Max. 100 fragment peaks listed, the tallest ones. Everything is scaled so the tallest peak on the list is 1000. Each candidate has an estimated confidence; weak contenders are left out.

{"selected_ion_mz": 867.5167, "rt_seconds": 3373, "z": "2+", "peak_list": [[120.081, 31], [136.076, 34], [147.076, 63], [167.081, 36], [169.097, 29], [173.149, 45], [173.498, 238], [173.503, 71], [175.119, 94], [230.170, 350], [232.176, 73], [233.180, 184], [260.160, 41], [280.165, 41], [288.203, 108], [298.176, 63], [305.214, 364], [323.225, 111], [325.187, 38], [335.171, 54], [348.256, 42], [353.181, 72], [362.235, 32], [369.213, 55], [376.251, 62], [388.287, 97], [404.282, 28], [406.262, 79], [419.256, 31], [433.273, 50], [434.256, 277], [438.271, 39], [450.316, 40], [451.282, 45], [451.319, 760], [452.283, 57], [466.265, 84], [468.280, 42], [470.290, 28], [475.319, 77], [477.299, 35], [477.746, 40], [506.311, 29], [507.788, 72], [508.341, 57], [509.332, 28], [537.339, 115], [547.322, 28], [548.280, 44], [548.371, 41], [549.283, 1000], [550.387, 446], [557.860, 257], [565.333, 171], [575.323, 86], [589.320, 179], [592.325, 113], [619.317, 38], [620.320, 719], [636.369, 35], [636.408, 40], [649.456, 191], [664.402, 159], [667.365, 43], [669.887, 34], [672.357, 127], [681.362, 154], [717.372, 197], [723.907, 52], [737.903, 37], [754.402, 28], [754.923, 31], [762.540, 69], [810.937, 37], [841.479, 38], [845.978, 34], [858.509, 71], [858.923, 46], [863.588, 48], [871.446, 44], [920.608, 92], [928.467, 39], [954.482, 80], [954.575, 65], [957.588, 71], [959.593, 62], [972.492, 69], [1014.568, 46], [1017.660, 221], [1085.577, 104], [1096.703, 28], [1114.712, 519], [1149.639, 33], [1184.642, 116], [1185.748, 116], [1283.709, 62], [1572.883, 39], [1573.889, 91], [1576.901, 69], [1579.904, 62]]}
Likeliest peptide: (tmtpro)-EDAPPGTLVVK(tmtpro)
ID confidence: 99%
Formula: C66[13C]14H134N14[15N]4O23; Precursor mass error: -1.8 ppm; Bonds covered: 10 of 10; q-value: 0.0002; Observed mass: 1733.019 Da; Order not fixed by the main ion series: none
Peak labels:
internal AP	169.097
tag ion	305.214
internal PPGT	353.181
internal PGTL	369.213
a1	406.262
b1	434.256
y1	451.319
internal PPGTL	466.265
internal PGTLV	468.280
y7++	509.332
b2	549.283
y2	550.387
y8++	557.860
internal PPGTLV	565.333
a3	592.325
b3	620.320
y3	649.456
b4	717.372
y4	762.540
precursor-H2O++	858.509
y5	863.588
b6	871.446
y6	920.608
b7-H2O	954.482
b7	972.492
y7	1017.660
b8	1085.577
y8-H2O	1096.703
y8	1114.712
b9	1184.642
y9	1185.748
b10	1283.709

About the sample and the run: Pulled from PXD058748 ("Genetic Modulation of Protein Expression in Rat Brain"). Sample origin: Rattus norvegicus. Experimental condition: material: whole brain. The proteins underwent trypsin digestion. Precursors were fragmented using HCD; instrument: Orbitrap Fusion.